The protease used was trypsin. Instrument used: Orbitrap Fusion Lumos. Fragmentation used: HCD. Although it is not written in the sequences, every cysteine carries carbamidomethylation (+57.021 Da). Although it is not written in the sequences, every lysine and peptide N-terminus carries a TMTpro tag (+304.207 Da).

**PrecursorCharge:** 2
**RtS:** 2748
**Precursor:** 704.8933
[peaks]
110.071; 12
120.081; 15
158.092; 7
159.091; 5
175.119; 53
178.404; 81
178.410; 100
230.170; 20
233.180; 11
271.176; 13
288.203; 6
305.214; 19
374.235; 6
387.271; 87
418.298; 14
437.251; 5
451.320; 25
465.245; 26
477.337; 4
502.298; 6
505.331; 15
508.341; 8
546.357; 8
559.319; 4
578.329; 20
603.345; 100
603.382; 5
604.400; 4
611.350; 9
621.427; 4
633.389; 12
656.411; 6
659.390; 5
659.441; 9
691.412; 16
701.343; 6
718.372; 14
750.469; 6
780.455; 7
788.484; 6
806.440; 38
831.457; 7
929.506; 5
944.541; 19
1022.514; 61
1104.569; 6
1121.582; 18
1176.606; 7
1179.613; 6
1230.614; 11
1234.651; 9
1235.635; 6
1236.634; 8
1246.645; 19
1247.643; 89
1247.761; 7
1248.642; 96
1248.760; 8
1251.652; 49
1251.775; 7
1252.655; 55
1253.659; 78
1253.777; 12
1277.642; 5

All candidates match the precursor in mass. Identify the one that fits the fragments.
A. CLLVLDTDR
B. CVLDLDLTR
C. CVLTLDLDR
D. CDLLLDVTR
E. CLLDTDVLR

Answer: E
b and y ions that find a matching peak: 8 for A, 4 for B, 4 for C, 6 for D and 14 for E.

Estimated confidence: 0.99
Annotation:
y1-NH3 158.092
y1 175.119
y2-NH3 271.176
y2 288.203
tag ion 305.214
y3 387.271
a1 437.251
b1 465.245
y4 502.298
b2 578.329
y5 603.345
b3 691.412
y6-NH3 701.343
y6 718.372
b4 806.440
y7 831.457
y8 944.541
b6 1022.514
b7 1121.582